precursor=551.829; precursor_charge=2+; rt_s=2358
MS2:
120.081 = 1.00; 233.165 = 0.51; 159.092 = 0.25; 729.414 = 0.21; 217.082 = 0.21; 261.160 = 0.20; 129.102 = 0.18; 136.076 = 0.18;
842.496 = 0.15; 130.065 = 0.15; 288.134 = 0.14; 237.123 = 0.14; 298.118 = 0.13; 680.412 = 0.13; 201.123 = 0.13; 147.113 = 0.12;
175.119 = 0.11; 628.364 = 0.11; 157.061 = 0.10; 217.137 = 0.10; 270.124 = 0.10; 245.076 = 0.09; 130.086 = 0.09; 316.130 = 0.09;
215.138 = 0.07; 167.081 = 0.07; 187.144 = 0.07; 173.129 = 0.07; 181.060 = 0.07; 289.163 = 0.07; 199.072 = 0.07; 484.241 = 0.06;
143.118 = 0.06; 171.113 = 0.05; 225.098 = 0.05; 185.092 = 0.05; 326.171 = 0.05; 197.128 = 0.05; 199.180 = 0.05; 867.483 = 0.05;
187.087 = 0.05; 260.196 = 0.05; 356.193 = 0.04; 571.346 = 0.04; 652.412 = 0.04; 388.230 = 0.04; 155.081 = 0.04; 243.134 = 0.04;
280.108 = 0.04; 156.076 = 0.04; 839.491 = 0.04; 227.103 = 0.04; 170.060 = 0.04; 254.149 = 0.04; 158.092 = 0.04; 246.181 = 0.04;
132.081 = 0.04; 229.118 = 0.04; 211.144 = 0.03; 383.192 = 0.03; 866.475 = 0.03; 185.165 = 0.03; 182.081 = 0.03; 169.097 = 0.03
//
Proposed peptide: LFITGPEVVK - 99%
Mods: none
Formula: C53H87N11O14
Theoretical neutral mass: 1101.6434 Da
Matched intensity: 42%
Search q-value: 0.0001
Precursor neutral mass: 1101.643 Da
Specificity: one end was not made by the enzyme
Peak assignments:
120.081	imm(F)
129.102	y1-18
130.086	y1-17
147.113	y1
233.165	a2
246.181	y2
261.160	b2
326.171	internal PEV
383.192	internal GPEV
571.346	y5
628.364	y6
729.414	y7
842.496	y8

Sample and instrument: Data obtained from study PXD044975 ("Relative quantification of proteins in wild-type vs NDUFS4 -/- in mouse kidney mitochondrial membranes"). The analysed material came from Mus musculus. The sample: material: kidney mitochondrial membranes; genotype: Ndufs4 knockout (-/-); health: Leigh syndrome model; time: age 4-5 weeks. The digesting enzyme was trypsin. Which instrument and fragmentation? Q Exactive HF and HCD.